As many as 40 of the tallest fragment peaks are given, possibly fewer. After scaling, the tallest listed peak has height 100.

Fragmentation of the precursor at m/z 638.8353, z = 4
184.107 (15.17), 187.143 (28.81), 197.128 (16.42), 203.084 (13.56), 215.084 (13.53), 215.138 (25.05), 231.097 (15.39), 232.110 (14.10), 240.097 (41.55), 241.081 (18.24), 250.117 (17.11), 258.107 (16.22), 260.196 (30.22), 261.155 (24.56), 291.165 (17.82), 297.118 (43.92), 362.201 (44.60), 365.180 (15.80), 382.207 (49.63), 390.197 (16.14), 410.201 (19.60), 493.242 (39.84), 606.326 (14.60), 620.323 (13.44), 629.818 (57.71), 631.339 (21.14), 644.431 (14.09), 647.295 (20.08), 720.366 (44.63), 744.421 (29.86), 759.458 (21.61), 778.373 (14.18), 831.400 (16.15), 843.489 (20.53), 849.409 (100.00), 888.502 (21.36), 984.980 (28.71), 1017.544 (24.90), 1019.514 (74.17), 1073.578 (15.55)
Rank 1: LTAGLKPGQDANLSQTTHVTLDGSK (confidence 0.60) or something else (confidence 0.40)
Measured neutral mass: 2551.312 Da
Fragment ions: a2+ = 187.143; b2-H2O+ = 197.128; b2+ = 215.138; y3+ = 291.165; y6+ = 620.323; y19++ = 984.980
Likely interfering peptide: EQGIENIMTGGK/2 at m/z 638.81, with b2+ = 258.107; y3+ = 261.155; y4+ = 362.201; y5+ = 493.242; y6+ = 606.326; y7+ = 720.366; y8+ = 849.409; y10+ = 1019.514

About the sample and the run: Sample organism: Sparus aurata. Experimental condition: material: skin mucus; treatment: hypoxia. Digested with trypsin. The mass spectrometer was Q Exactive.